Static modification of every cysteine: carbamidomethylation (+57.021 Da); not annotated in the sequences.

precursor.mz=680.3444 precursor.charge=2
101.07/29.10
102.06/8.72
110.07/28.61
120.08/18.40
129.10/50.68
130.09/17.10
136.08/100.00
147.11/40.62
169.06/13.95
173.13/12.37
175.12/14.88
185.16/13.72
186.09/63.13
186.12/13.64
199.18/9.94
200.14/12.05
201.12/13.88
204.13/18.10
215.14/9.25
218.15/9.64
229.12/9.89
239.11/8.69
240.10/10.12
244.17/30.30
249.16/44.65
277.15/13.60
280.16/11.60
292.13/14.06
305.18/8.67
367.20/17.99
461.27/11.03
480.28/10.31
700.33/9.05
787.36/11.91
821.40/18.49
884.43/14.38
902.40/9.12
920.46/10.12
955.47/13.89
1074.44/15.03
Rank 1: IYQASTSELYGK
Certainty: 99%
Monoisotopic mass: 1358.6718 Da | Cleavages seen: 7 of 11 | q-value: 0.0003 | Observed mass: 1358.674 Da | Residues whose order the peaks leave open: I1-Y2, S5-E8
Fragment matches: {"imm(Y)": 136.08, "y1-H2O": 129.10, "a2": 249.16, "y1": 147.11, "imm(Q)": 101.07, "y2": 204.13, "y3": 367.20, "y1-NH3": 130.09, "y8": 884.43, "y9": 955.47, "y2-H2O": 186.12, "b2": 277.15, "y4": 480.28, "imm(E)": 102.06}

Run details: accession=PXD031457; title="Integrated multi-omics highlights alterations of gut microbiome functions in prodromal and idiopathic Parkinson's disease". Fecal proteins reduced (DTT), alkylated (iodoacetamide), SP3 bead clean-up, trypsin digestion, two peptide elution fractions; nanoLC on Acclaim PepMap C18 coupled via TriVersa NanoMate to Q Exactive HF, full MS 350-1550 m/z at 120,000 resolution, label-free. Sample conditions: organism: human gut metagenome; material: feces. The peptides come from proteins digested with trypsin. The experiment used Q Exactive HF as its mass spectrometer.